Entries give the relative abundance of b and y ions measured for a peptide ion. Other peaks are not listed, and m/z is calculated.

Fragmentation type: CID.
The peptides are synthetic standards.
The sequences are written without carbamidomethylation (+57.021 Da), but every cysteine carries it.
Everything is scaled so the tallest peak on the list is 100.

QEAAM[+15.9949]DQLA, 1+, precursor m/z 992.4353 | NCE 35
329.1456	5	b3
446.2245	8	y4
547.2181	8	b5
593.2599	13	y5
662.2450	32	b6
664.2971	16	y6
735.3342	21	y7
790.3036	32	b7
903.3876	100	b8

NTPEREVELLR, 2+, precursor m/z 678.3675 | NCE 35
216.0979	4	b2
288.2030	6	y2
401.2871	87	y3
413.7063	2	b7²⁺
457.7745	97	y7²⁺
478.2276	3	b8²⁺
522.2958	3	y8²⁺
530.3297	15	y4
534.7697	3	b9²⁺
570.8222	49	y9²⁺
591.3117	4	b10²⁺
598.2944	9	b5
621.3461	15	y10²⁺
629.3981	44	y5
727.3369	21	b6
758.4407	29	y6
826.4053	11	b7
914.5418	2	y7
955.4479	100	b8
1068.5320	31	b9
1140.6372	3	y9
1181.6161	71	b10

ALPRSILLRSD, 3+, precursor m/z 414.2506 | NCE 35
185.1284	8	b2
302.1767	1	y5²⁺
319.7029	3	b6²⁺
376.2449	2	b7²⁺
490.2620	2	y4
528.8116	100	y9²⁺
603.3461	2	y5

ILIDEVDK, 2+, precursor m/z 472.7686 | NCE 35
227.1754	33	b2
340.2595	3	b3
359.6845	2	y6²⁺
416.2266	4	y7²⁺
455.2864	3	b4
490.2508	2	y4
605.2777	15	y5
718.3618	100	y6
798.4244	1	b7
831.4458	7	y7

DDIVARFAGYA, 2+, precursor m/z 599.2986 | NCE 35
231.0612	1	b2
253.1183	4	y2
310.1397	8	y3
342.6768	3	y6²⁺
344.1452	10	b3
381.1768	2	y4
427.7296	1	y8²⁺
443.2137	9	b4
444.7323	2	b8²⁺
473.2431	1	b9²⁺
484.2716	6	y9²⁺
514.2507	4	b5
528.2453	9	y5
541.7851	13	y10²⁺
554.7747	100	b10²⁺
670.3519	16	b6
684.3464	8	y6
755.3835	21	y7
817.4203	4	b7
854.4519	15	y8
888.4574	29	b8
945.4789	11	b9
967.5359	2	y9

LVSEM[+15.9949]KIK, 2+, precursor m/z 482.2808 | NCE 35
147.1128	5	y1
213.1598	21	b2
260.1969	2	y2
300.1918	4	b3
352.6860	1	b6²⁺
376.2046	37	y6²⁺
388.2918	4	y3
409.2280	3	b7²⁺
425.7388	27	y7²⁺
429.2344	5	b4
535.3272	14	y4
576.2698	2	b5
664.3698	8	y5
704.3647	3	b6
751.4019	100	y6
817.4488	18	b7
850.4703	3	y7